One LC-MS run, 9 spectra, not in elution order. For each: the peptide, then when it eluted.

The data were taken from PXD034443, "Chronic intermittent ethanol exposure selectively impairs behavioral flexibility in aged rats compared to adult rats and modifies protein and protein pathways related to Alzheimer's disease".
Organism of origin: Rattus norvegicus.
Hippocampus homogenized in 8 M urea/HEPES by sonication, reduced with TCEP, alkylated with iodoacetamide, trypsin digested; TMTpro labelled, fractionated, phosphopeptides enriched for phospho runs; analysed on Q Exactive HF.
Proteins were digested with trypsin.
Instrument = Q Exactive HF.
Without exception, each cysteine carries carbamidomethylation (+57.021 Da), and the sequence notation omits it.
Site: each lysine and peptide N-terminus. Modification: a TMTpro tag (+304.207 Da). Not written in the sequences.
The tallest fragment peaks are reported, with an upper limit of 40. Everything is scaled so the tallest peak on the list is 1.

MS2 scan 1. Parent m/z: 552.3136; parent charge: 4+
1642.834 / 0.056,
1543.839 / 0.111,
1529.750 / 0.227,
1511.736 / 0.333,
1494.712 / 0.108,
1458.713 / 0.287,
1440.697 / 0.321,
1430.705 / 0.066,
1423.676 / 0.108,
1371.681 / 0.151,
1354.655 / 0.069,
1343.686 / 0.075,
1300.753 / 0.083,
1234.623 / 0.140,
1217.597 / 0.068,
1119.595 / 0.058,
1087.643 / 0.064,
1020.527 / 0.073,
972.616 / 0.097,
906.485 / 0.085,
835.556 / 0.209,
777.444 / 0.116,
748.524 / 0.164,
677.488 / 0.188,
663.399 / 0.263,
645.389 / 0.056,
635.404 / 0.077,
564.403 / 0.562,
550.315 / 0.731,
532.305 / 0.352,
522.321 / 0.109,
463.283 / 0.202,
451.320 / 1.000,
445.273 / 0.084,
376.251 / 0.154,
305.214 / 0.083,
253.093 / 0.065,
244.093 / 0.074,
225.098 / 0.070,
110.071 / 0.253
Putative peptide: ASSLNENVDHSALLK 99%
Peak identities: y1 = 451.320; y2 = 564.403; y3 = 677.488; y4 = 748.524; y5 = 835.556; y6 = 972.616; y7 = 1087.643; y9 = 1300.753; y11 = 1543.839; b1 = 376.251; b2 = 463.283; b3 = 550.315; b4 = 663.399; b5 = 777.444; b6 = 906.485; b7 = 1020.527; b8 = 1119.595; b9 = 1234.623; b10 = 1371.681; b11 = 1458.713; b12 = 1529.750; b13 = 1642.834; b2-H2O = 445.273; b3-H2O = 532.305; b4-H2O = 645.389; b9-NH3 = 1217.597; b10-NH3 = 1354.655; b11-H2O = 1440.697; b12-H2O = 1511.736; a3 = 522.321; a4 = 635.404; a10 = 1343.686; internal HS = 225.098; internal NE = 244.093; internal DH = 253.093; H immonium = 110.071; tag ion = 305.214
Elution time: 53.6 minutes

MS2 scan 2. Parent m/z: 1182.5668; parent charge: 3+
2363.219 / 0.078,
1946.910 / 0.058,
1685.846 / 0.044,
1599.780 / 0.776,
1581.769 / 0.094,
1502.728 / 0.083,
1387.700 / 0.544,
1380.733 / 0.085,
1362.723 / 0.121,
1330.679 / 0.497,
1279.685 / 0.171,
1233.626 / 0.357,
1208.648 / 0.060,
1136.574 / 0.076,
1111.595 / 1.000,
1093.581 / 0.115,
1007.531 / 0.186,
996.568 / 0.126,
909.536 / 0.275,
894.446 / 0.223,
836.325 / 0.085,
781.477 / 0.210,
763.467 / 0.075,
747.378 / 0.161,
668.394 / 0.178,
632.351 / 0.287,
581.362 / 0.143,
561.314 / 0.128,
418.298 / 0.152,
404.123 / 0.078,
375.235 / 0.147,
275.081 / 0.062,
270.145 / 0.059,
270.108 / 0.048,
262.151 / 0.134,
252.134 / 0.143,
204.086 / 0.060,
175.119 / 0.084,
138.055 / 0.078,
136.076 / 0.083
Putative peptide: LYSLQSDPATYCNEPDGPPELFDAWLSR 99%
Peak identities: y1 = 175.119; y2 = 262.151; y3 = 375.235; y4 = 561.314; y5 = 632.351; y6 = 747.378; y7 = 894.446; y8 = 1007.531; y9 = 1136.574; y10 = 1233.626; y11 = 1330.679; y12 = 1387.700; y13 = 1502.728; y14 = 1599.780; b1 = 418.298; b2 = 581.362; b3 = 668.394; b4 = 781.477; b5 = 909.536; b6 = 996.568; b7 = 1111.595; b8 = 1208.648; b9 = 1279.685; b10 = 1380.733; b14 = 1946.910; y14-H2O = 1581.769; b4-H2O = 763.467; b7-H2O = 1093.581; b10-H2O = 1362.723; internal GPP = 252.134; internal PDG = 270.108; internal PAT = 270.145; internal CN = 275.081; internal CNE = 404.123; Y immonium = 136.076
Elution time: 101.7 minutes

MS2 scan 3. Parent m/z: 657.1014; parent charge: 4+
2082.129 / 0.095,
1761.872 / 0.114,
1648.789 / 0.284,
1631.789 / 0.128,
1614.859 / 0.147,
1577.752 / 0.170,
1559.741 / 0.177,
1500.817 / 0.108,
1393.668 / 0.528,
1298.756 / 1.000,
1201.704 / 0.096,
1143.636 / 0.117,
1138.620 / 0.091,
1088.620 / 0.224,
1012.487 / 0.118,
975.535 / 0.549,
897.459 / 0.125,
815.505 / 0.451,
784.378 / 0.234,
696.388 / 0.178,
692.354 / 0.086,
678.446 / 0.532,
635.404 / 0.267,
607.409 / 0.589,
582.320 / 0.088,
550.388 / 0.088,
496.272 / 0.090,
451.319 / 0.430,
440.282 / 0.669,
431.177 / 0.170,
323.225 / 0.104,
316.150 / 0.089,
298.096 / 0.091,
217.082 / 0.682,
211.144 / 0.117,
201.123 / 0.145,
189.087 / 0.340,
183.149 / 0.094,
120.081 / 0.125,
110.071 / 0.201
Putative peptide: SEVDLYNSDPLICHAGVK 99%
Peak identities: y1 = 451.319; y2 = 550.388; y3 = 607.409; y4 = 678.446; y5 = 815.505; y6 = 975.535; y7 = 1088.620; y8 = 1201.704; y9 = 1298.756; y11 = 1500.817; y12 = 1614.859; internal PL-CO = 183.149; internal PL = 211.144; internal CH = 298.096; internal PLICHA = 692.354; H immonium = 110.071
Elution time: 59.0 minutes

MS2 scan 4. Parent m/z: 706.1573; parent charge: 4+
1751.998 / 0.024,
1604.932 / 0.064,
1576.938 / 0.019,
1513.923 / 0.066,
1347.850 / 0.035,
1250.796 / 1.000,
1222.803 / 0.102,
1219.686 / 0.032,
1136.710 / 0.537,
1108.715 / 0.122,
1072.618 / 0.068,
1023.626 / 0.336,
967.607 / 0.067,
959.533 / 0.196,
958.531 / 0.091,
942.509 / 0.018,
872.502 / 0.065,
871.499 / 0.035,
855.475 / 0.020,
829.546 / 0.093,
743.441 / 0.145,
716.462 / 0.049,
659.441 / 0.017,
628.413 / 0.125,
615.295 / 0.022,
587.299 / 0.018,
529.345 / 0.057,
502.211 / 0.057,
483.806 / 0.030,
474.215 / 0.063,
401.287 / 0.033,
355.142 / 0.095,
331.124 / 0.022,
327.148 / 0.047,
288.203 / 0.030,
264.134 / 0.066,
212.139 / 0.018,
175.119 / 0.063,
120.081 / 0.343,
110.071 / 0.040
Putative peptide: LQLGIHGLIPPCFLSQDVQLLR 99%
Peak identities: y1 = 175.119; y2 = 288.203; y3 = 401.287; y4 = 529.345; y5 = 628.413; y6 = 743.441; y7 = 871.499; y8 = 958.531; b3 = 659.441; b4 = 716.462; b5 = 829.546; b6^2+ = 483.806; b7 = 1023.626; b8 = 1136.710; a8 = 1108.715; internal SQD = 331.124; internal PPC = 355.142; internal PPCF = 502.211; internal PPCFL = 615.295; H immonium = 110.071; F immonium = 120.081
Elution time: 98.9 minutes

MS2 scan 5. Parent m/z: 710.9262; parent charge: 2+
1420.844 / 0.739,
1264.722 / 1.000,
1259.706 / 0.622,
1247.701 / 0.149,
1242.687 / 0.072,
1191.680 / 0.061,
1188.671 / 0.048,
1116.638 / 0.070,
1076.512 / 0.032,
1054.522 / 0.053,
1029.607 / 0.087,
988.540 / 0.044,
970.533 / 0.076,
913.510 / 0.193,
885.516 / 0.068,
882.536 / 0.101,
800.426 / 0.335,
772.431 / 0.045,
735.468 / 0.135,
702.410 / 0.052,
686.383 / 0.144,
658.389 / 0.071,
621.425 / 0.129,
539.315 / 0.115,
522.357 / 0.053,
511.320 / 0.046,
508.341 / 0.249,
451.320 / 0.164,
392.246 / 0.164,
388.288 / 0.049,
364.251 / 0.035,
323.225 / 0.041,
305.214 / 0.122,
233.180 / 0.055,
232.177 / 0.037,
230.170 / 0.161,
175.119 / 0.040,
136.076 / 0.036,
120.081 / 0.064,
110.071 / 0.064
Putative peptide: SFFNLGK 99%
Peak identities: y1 = 451.320; y2 = 508.341; y3 = 621.425; y4 = 735.468; y5 = 882.536; y6 = 1029.607; b1 = 392.246; b2 = 539.315; b3 = 686.383; b4 = 800.426; b5 = 913.510; b6 = 970.533; a1 = 364.251; a2 = 511.320; a3 = 658.389; a4 = 772.431; a5 = 885.516; precursor-NH3^2+ = 702.410; precursor = 1420.844; F immonium = 120.081; tag ion = 305.214
Elution time: 75.7 minutes

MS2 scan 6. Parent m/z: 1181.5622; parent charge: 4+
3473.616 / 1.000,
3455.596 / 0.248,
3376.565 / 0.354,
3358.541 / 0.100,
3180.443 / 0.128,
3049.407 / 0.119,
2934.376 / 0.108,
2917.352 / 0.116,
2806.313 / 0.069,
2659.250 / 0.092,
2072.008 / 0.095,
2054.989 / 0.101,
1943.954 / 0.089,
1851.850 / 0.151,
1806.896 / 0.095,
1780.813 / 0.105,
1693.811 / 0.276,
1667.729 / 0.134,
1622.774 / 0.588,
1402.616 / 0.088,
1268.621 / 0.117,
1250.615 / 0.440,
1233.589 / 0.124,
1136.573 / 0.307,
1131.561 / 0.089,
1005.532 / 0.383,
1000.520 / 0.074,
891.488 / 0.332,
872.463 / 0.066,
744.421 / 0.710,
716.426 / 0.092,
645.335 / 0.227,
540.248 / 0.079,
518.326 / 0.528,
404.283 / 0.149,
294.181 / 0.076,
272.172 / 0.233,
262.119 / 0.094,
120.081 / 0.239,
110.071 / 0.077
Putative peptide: VNPEFNMNPPVMDQFNMNLDQHLAPQEHMQNLPFEPR 99%
Peak identities: y2 = 272.172; y5 = 645.335; y7 = 872.463; y8 = 1000.520; y9 = 1131.561; y10 = 1268.621; y13 = 1622.774; y14 = 1693.811; y15 = 1806.896; y16 = 1943.954; y17 = 2072.008; y22 = 2659.250; y23 = 2806.313; y24 = 2934.376; y25 = 3049.407; y26 = 3180.443; y28 = 3376.565; y29 = 3473.616; b1 = 404.283; b2 = 518.326; b4 = 744.421; b5 = 891.488; b6 = 1005.532; b7 = 1136.573; b8 = 1250.615; b22 = 2917.352; b27 = 3455.596; y17-NH3 = 2054.989; y28-H2O = 3358.541; b8-NH3 = 1233.589; a4 = 716.426; internal FN = 262.119; internal PPV = 294.181; internal PPVMD = 540.248; H immonium = 110.071; F immonium = 120.081
Elution time: 89.8 minutes

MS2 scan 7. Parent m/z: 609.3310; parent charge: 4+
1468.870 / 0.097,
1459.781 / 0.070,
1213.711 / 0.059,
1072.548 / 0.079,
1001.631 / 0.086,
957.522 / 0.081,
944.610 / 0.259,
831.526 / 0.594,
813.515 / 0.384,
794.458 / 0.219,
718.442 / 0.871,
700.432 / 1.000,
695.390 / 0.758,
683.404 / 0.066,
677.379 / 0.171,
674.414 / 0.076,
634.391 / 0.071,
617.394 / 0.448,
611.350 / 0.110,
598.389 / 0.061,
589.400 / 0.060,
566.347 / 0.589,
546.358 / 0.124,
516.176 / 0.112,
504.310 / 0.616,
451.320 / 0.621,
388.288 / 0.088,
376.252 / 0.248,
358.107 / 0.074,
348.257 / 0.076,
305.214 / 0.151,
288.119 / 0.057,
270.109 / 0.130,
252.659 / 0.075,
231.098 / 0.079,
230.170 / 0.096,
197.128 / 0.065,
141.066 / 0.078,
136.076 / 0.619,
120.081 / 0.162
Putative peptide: AQLTLLGTEMDYVEDK 99%
Peak identities: y1 = 451.320; y2 = 566.347; y3 = 695.390; y4 = 794.458; y5 = 957.522; y6 = 1072.548; b1 = 376.252; b2 = 504.310; b3 = 617.394; b4 = 718.442; b5 = 831.526; b6 = 944.610; b7 = 1001.631; y3-H2O = 677.379; b4-H2O = 700.432; b5-H2O = 813.515; b9-H2O = 1213.711; b11-H2O = 1459.781; a1 = 348.257; a3 = 589.400; internal TE = 231.098; internal GTE-H2O = 270.109; internal GTE = 288.119; Y immonium = 136.076; tag ion = 305.214
Elution time: 91.4 minutes

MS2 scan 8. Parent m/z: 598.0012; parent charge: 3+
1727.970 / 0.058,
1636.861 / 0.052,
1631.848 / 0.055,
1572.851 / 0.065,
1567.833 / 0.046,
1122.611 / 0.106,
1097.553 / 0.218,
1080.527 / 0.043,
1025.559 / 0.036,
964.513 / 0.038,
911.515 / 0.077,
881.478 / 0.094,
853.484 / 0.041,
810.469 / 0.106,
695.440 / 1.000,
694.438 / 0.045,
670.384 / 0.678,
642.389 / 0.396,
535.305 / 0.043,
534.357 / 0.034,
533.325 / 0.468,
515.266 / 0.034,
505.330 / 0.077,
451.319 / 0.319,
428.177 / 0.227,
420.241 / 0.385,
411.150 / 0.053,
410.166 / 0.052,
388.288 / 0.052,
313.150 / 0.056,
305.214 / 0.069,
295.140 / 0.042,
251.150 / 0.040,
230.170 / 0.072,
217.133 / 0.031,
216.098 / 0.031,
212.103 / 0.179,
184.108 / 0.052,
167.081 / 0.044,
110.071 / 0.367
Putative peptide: DLHPNTDPFK 99%
Peak identities: y1 = 451.319; y3 = 695.440; y4 = 810.469; y5 = 911.515; y6 = 1025.559; y7 = 1122.611; b1 = 420.241; b2 = 533.325; b3 = 670.384; b5 = 881.478; b7 = 1097.553; b6-H2O = 964.513; b7-NH3 = 1080.527; a2 = 505.330; a3 = 642.389; a5 = 853.484; internal PN-CO = 184.108; internal PN = 212.103; internal NT = 216.098; internal LH = 251.150; internal PNT-H2O = 295.140; internal PNT = 313.150; internal PNTD = 428.177; H immonium = 110.071; tag ion = 305.214
Elution time: 50.2 minutes

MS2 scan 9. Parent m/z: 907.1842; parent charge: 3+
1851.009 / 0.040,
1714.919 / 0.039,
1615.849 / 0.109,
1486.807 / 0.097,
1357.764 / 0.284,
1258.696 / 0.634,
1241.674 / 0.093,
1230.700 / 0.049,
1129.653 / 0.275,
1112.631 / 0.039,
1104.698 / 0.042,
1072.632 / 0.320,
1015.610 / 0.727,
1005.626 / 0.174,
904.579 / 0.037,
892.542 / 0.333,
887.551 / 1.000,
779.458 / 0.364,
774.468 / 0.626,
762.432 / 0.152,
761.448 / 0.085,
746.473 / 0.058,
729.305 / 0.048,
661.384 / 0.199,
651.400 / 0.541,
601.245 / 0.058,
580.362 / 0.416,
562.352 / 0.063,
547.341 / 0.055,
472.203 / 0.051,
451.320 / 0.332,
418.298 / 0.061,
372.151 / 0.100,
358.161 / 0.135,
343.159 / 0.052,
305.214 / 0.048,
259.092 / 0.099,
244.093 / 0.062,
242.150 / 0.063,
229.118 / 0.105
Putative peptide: LENLLQGGEVEEVILQAEK 99%
Peak identities: y1 = 451.320; y2 = 580.362; y3 = 651.400; y4 = 779.458; y5 = 892.542; y6 = 1005.626; y7 = 1104.698; b1 = 418.298; b2 = 547.341; b3 = 661.384; b4 = 774.468; b5 = 887.551; b6 = 1015.610; b7 = 1072.632; b8 = 1129.653; b9 = 1258.696; b10 = 1357.764; b11 = 1486.807; b12 = 1615.849; b13 = 1714.919; y2-H2O = 562.352; y4-H2O = 761.448; y4-NH3 = 762.432; b8-NH3 = 1112.631; b9-NH3 = 1241.674; a4 = 746.473; a9 = 1230.700; internal EV = 229.118; internal LQ = 242.150; internal EN = 244.093; internal EE = 259.092; internal GGEV = 343.159; internal EVE = 358.161; internal QGGE = 372.151; tag ion = 305.214
Elution time: 101.9 minutes